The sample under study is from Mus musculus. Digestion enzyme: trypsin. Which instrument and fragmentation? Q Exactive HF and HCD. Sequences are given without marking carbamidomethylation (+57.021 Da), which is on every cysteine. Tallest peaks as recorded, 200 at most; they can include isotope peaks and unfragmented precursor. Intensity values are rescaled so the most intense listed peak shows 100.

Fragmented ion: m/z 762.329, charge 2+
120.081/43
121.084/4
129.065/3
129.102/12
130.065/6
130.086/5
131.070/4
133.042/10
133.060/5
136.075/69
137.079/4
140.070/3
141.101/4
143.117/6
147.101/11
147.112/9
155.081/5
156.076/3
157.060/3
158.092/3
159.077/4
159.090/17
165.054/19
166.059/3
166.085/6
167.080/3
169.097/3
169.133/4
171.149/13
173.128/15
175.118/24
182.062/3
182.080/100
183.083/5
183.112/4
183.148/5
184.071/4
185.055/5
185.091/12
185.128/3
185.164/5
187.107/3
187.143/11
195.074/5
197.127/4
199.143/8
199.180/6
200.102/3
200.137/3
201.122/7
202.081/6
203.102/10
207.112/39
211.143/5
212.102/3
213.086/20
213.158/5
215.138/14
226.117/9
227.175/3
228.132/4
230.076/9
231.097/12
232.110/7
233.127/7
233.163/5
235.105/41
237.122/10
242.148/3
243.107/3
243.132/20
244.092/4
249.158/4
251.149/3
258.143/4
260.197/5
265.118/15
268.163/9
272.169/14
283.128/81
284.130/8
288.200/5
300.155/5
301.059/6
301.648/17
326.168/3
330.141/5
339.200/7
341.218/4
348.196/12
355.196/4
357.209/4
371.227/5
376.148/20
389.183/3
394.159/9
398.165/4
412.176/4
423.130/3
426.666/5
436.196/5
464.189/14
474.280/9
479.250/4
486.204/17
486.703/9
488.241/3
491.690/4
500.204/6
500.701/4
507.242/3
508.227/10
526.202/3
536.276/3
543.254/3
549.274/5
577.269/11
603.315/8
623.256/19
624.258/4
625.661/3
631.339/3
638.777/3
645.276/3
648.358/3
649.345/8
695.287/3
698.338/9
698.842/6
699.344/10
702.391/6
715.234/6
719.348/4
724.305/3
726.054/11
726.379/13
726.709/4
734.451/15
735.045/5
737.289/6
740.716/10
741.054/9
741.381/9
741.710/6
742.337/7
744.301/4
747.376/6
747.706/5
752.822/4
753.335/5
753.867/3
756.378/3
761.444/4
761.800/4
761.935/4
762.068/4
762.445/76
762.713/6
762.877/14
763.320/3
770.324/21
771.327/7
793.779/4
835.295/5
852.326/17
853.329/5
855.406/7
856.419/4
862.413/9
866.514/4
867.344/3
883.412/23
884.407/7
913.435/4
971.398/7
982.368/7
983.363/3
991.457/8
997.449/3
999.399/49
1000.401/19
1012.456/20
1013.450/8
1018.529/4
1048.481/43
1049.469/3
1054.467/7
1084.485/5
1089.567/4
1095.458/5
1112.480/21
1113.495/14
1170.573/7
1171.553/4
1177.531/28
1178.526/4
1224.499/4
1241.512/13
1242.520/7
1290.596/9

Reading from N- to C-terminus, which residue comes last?
Y, that is, tyrosine.

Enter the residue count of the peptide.
Number of residues: 12.

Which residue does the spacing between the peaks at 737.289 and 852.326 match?
Taking the difference yields 115.037, in agreement with aspartate (D), residue mass 115.027.

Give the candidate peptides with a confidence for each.
NDPHLCDFIETY
Estimated probability: 99%

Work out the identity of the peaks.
[(182.080, "y1"), (283.128, "y2"), (412.176, "y3"), (230.076, "b2"), (464.189, "b4"), (577.269, "b5"), (737.289, "b6"), (852.326, "b7"), (426.666, "b7++"), (999.399, "b8"), (500.204, "b8++"), (1112.480, "b9"), (1241.512, "b10"), (265.118, "y2-H2O"), (394.159, "y3-H2O"), (507.242, "y4-H2O"), (638.777, "y10-H2O++"), (835.295, "b7-NH3"), (982.368, "b8-NH3"), (491.690, "b8-NH3++"), (1095.458, "b9-NH3"), (1224.499, "b10-NH3"), (202.081, "a2"), (549.274, "a5"), (971.398, "a8"), (1084.485, "a9"), (423.130, "CDF internal"), (526.202, "HLCD internal"), (623.256, "PHLCD internal"), (770.324, "PHLCDF internal"), (120.081, "imm(F)"), (133.042, "imm(C(cam))"), (136.075, "imm(Y)"), (121.084, "imm(F) isotope"), (137.079, "imm(Y) isotope"), (183.083, "y1 isotope"), (284.130, "y2 isotope"), (500.701, "b8++ isotope"), (624.258, "PHLCD internal isotope"), (771.327, "PHLCDF internal isotope"), (853.329, "b7 isotope"), (983.363, "b8-NH3 isotope"), (1000.401, "b8 isotope"), (1242.520, "b10 isotope")]

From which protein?
Ferritin heavy chain (Fth1, P09528), residues 126 to 137.

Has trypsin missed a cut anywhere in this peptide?
No, none.